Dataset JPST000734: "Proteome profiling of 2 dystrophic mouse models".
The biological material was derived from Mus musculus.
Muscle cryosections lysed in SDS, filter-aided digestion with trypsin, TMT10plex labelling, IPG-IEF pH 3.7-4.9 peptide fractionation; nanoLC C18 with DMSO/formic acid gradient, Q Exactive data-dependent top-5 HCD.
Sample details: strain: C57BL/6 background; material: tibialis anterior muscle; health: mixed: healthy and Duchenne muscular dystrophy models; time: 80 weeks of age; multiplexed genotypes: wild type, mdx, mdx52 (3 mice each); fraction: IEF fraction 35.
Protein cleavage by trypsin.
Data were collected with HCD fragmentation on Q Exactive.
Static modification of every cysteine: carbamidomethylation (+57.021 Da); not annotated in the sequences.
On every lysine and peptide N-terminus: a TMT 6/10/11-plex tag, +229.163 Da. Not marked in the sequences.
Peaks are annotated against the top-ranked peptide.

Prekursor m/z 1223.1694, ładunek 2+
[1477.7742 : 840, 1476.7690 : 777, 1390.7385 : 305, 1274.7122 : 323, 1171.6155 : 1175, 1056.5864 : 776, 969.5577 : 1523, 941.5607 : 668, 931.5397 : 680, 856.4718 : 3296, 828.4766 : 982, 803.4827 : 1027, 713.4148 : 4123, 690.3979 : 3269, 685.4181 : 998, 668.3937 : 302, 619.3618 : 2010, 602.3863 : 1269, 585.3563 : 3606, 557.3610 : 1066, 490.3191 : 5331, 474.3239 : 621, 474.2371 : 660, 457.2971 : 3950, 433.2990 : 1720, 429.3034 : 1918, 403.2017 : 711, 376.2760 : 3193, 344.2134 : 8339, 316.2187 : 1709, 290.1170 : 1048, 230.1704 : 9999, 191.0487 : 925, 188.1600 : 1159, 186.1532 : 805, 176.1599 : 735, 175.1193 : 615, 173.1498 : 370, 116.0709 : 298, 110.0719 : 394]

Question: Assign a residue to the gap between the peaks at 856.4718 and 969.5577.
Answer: Between the peaks lies a gap of 113.0859, matching leucine or isoleucine (L/I), for which the residue mass is 113.0841.

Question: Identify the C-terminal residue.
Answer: It is lysine (K).

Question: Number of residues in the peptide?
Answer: It contains 18 residues.

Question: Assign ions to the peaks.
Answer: y1 +K (376.2760) | y2 +G (433.2990) | y3 +G (490.3191) | y4 +E (619.3618) | y5 +A (690.3979) | y6 +I (803.4827) | y7 +Q (931.5397) | y10 +LTE (1274.7122) | y12 +SD (1476.7690) | b1 +N (344.2134) | b2 +L (457.2971) | b3 +Q (585.3563) | b4 +Q (713.4148) | b5 +E(me) (856.4718) | b6 +I (969.5577) | b7 +S (1056.5864) | b8 +D (1171.6155) | a1 (316.2187) | a2 (429.3034) | a3 (557.3610) | a4 (685.4181) | a5 (828.4766) | a6 (941.5607) | cleaved tag (230.1704) | y12 13C (1477.7742)

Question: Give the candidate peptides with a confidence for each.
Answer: NLQQE(me)ISDLTEQIAEGGK [90%]

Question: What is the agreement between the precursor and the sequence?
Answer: theoretical_mz=1223.1655; error=+3.2 ppm.

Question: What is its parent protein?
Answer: Myosin-2 (Myh2, G3UW82), residues 1511 to 1528; number of other genes with the same peptide: 3.

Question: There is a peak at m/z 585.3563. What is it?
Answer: Peak m/z 585.3563 -> b3: the first 3 residues (NLQ), charge 1+.

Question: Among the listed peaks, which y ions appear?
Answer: y1, y2, y3, y4, y5, y6, y7, y10 and y12.